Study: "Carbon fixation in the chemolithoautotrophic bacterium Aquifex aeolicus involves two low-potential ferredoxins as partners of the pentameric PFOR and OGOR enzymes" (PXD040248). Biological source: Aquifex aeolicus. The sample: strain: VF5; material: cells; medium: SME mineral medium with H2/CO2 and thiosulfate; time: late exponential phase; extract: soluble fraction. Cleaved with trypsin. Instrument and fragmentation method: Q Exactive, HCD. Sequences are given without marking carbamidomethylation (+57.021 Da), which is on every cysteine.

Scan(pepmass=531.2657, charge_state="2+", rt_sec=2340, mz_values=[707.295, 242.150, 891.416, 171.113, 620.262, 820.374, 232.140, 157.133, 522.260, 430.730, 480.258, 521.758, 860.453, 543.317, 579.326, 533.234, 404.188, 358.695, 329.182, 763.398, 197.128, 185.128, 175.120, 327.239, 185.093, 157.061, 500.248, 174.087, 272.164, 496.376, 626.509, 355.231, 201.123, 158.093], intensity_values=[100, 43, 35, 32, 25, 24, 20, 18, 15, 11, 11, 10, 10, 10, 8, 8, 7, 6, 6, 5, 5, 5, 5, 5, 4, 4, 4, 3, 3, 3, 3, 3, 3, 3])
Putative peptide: GIAISSEGN(deam)GR (confidence 98%)
Monoisotopic mass: 1060.5149 Da; Precursor error: +1.8 ppm; Share of listed intensity explained: 77%; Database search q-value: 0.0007; Protein match: Phosphoribosylformylglycinamidine synthase subunit PurL (purL, O67691); Location: 451-461; Species: Aquifex aeolicus; Observed mass: 1060.517 Da
Peaks accounted for:
157.133	int. IA-CO
158.093	y1-NH3
171.113	b2
175.120	y1
185.128	int. IA
201.123	int. IS
232.140	y2
242.150	b3
327.239	a4
355.231	b4
404.188	y4
522.260	prec-H2O^2
533.234	y5
620.262	y6
707.295	y7
820.374	y8
891.416	y9